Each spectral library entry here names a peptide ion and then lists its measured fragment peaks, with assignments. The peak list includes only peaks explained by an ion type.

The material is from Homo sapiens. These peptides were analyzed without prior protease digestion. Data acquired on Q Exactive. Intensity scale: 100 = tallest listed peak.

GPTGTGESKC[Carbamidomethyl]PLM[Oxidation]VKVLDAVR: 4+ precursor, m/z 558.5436
Mz=102.054 I=9 id=imm(E),
Mz=127.087 I=37 id=a2,
Mz=155.082 I=22 id=b2,
Mz=159.077 I=11 id=int. TG,
Mz=187.072 I=8 id=int. GE,
Mz=345.225 I=15 id=y3,
Mz=460.253 I=9 id=y4,
Mz=573.339 I=17 id=y5,
Mz=672.406 I=25 id=y6,
Mz=800.505 I=16 id=y7,
Mz=899.570 I=10 id=y8,
Mz=1046.605 I=9 id=y9,
Mz=1256.734 I=40 id=y11,
Mz=1416.774 I=35 id=y12,
Mz=1631.900 I=14 id=y14,
Mz=1817.956 I=30 id=y16,
Mz=1976.033 I=72 id=y18,
Mz=2013.089 I=16 id=y19-64,
Mz=2059.073 I=49 id=y19-18,
Mz=2077.081 I=100 id=y19,
Mz=2174.135 I=19 id=y20
Certainty: very high

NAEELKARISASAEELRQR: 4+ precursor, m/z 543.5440
Mz=102.055 I=4 id=imm(E),
Mz=158.093 I=8 id=a2,
Mz=175.120 I=2 id=y1,
Mz=186.088 I=5 id=b2,
Mz=351.207 I=2 id=y5^2+,
Mz=496.277 I=6 id=y13^3+,
Mz=538.974 I=4 id=y14^3+,
Mz=572.362 I=7 id=y4,
Mz=1259.664 I=3 id=y11,
Mz=1727.991 I=20 id=y15,
Mz=1839.022 I=6 id=y16-18,
Mz=1857.032 I=36 id=y16,
Mz=1968.060 I=18 id=y17-18,
Mz=1986.075 I=100 id=y17,
Mz=2057.115 I=40 id=y18,
Mz=2171.156 I=49 id=precursor
Certainty: very high